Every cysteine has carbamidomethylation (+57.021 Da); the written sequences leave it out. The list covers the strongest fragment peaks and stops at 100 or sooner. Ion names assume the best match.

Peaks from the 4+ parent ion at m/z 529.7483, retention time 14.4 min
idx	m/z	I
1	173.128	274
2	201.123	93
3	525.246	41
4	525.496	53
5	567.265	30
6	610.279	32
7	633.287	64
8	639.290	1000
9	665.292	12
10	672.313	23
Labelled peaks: y5+ (665.292), y15+++ (567.265), y16+++ +E (610.279), y17+++ +S (639.290), y18+++ +V (672.313), b2+ +TV (201.123), a2+ (173.128), precursor-H2O++++ (525.246), precursor-NH3++++ (525.496)
Peptide candidates: {"TVSEDRPQAVSSGHTQCEK": 0.90}
Mods: only the fixed ones; Observed mass: 2114.964 Da

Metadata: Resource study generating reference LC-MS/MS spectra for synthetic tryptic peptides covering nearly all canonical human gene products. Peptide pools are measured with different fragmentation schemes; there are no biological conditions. Recorded for this sample: run type: standard. MS2 fragmentation method: HCD. Origin: chemical peptide synthesis.